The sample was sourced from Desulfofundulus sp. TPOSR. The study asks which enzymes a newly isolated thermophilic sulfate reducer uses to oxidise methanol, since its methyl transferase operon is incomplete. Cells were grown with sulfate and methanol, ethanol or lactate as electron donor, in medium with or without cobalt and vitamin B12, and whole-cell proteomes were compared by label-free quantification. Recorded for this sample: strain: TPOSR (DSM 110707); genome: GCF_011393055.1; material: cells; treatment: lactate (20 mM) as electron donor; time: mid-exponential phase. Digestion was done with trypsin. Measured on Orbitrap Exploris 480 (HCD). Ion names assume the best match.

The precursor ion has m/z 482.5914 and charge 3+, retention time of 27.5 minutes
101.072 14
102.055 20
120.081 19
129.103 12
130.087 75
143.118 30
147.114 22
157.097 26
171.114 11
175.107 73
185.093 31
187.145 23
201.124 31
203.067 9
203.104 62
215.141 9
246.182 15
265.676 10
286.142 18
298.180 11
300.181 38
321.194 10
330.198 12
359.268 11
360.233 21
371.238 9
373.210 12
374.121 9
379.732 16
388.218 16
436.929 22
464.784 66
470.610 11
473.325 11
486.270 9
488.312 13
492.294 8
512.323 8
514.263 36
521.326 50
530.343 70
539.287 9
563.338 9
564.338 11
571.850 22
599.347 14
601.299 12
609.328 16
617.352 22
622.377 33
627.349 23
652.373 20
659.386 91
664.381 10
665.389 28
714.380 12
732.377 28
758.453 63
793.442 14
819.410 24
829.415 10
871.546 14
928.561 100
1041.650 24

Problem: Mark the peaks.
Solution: 147.114 (y1 +K); 246.182 (y2 +V); 359.268 (y3 +L); 488.312 (y4 +E); 617.352 (y5 +E); 732.377 (y6 +D); 819.410 (y7 +S); 609.328 (y10(2+) +REL); 514.263 (b4); 627.349 (b5 +L); 714.380 (b6 +S); 829.415 (b7 +D); 129.103 (y1-H2O); 130.087 (y1-NH3); 599.347 (y5-H2O); 300.181 (y5-H2O(2+)); 201.124 (a2); 486.270 (a4); 374.121 (internal DEE); 512.323 (internal LREL); 102.055 (immonium E)

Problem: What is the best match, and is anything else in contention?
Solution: DLRELSDEELVK
Probability correct: 99%
Probably mixed in: TTTTIGLVEGLGKR, 3+, precursor 482.62. Ions: 203.104 (b2); 473.325 (y4); 530.343 (y5); 659.386 (y6); 758.453 (y7); 871.546 (y8); 928.561 (y9); 1041.650 (y10)